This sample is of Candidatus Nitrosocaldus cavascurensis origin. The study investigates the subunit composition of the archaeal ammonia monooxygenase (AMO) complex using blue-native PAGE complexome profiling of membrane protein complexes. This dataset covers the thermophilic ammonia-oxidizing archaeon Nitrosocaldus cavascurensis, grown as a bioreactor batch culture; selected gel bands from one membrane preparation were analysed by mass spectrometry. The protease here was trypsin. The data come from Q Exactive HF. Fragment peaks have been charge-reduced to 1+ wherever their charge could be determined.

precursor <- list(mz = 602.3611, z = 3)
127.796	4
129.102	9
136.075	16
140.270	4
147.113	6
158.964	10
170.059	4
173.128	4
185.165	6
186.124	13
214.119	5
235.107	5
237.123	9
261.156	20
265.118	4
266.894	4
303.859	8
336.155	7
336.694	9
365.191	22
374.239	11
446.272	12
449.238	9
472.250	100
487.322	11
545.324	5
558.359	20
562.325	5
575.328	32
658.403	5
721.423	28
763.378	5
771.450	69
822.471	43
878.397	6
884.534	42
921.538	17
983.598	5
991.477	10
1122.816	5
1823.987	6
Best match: NLHPIPVIVTYALINK (prob. 0.99)
Mods: none
Chemical formula: C86H141N21O21
Explained intensity: 64%
From protein: Poly(3-hydroxyalkanoate) polymerase subunit PhaC (phaC, A0A2K5ASV6)
Taxon: Candidatus Nitrosocaldus
Precursor neutral mass: 1804.061 Da
Order not fixed by the main ion series: N1-H3, P4-I5
Assigned peaks: y1-H2O 129.102 | imm Y 136.075 | y1 147.113 | internal-YA 235.107 | internal-TY-CO 237.123 | y2 261.156 | internal-TY 265.118 | internal-TYA 336.155 | b6(2+) 336.694 | b3 365.191 | y3 374.239 | internal-TYAL 449.238 | y4 487.322 | y5 558.359 | b5 575.328 | y6 721.423 | b7 771.450 | y7 822.471 | b8 884.534 | y8 921.538 | b9 983.598